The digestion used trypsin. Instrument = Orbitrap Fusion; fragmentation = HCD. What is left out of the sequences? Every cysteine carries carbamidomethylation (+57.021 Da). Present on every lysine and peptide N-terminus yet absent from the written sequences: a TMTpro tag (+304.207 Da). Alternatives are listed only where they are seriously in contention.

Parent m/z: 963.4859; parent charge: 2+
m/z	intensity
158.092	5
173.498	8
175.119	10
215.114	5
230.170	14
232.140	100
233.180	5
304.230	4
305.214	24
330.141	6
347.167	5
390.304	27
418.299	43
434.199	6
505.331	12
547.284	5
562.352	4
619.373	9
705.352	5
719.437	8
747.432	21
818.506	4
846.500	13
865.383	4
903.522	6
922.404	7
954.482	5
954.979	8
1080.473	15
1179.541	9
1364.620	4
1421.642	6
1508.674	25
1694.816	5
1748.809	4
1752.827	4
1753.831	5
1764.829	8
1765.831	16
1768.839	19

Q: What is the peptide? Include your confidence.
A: {"ISGGQVGTGCGTLSDGR": 0.99}

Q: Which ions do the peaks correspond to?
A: y2 232.14, b1 418.30, a1 390.30, y16 1508.67, intact tag 305.21, b5 747.43, y11 1080.47, b6 846.50, b2 505.33, y1 175.12, b4 619.37, y12 1179.54, precursor-NH3++ 954.98, a5 719.44, y9 922.40, y15 1421.64, y4 434.20, b7 903.52, y3-NH3 330.14, y1-NH3 158.09, y5 547.28, precursor-H2O++ 954.48, y7 705.35, y2-NH3 215.11, y3 347.17, a6 818.51, y8 865.38, y14 1364.62, b3 562.35

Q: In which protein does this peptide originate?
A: Reelin (Reln, P58751), residues 1467 to 1483.

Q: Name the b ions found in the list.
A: b1, b2, b3, b4, b5, b6 and b7.

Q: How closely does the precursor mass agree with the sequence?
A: The theoretical m/z is 963.4871, which gives an error of -1.3 ppm.